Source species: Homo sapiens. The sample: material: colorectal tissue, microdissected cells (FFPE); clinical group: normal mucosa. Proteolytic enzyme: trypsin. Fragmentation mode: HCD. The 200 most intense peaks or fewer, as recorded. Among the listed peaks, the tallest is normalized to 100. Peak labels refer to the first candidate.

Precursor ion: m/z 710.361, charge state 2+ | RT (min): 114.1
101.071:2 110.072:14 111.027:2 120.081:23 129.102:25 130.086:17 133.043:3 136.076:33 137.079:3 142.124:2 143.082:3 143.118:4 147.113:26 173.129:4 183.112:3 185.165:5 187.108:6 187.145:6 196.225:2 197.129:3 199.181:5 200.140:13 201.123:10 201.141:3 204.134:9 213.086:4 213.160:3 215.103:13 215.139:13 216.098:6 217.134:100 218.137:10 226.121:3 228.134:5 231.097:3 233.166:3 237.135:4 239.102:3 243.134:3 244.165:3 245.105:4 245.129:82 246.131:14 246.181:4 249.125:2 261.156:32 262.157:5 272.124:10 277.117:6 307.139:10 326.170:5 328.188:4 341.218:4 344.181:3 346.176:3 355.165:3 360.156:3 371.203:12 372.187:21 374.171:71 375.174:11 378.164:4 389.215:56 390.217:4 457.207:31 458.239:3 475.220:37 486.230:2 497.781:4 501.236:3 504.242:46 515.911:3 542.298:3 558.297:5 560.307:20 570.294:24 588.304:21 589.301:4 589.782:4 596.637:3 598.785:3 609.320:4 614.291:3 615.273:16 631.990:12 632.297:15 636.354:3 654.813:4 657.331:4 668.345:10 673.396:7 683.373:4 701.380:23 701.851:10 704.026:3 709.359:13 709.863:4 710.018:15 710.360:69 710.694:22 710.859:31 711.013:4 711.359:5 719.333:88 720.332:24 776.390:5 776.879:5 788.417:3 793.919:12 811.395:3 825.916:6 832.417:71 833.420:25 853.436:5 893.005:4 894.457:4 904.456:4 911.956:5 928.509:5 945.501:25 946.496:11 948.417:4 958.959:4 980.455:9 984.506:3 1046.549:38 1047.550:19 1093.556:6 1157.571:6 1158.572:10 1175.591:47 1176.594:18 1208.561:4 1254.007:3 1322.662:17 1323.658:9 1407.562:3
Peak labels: a2 (217.134), y7 (719.333), b2 (245.129), b3 (374.171), y8 (832.417), prec 2+ (710.360), y4 (389.215), y11 (1175.591), y5 (504.242), y10 (1046.549), b4 (475.220), y3 (261.156), prec 2+ 13C (710.859), b4-H2O (457.207), y1 (147.113), y9 (945.501), y1-H2O (129.102), y8 13C (833.420), b5-H2O (570.294), y7 13C (720.332), Imm-F (120.081), y4-NH3 (372.187), b5 (588.304), a5 (560.307), y10 13C (1047.550), y11 13C (1176.594), y1-NH3 (130.086), y12 (1322.662), y6-NH3 (615.273), y6 (632.297), b2 13C (246.131), TL internal (215.139), y4-H2O (371.203), b3 13C (375.174), y9 13C (946.496), y11-NH3 (1158.572), a2 13C (218.137), prec-NH3 2+ (701.851), LS internal (201.123), y2 (204.134), y12 13C (1323.658), y2-NH3 (187.108), y11-H2O (1157.571), SQ internal (216.098), FE internal (277.117), TL-CO internal (187.145), y3 13C (262.157), prec 2+ 13C2 (711.359), ETL-H2O internal (326.170), LS-CO internal (173.129), y4 13C (390.217), b6-H2O (683.373), ET-H2O internal (213.086), FET internal (378.164), a3 (346.176), ETL internal (344.181), b7 (788.417), FET-H2O internal (360.156), TL-H2O internal (197.129), ET internal (231.097), LS-H2O internal (183.112), FE-CO internal (249.125), Imm-Q (101.071)
Peptide call: PFETLLSQN[Deamidated]QGGK
Estimated probability: 99%
Modified residues: deamidation on N9
Calculated mass: 1418.7042 Da
Intensity explained: 76%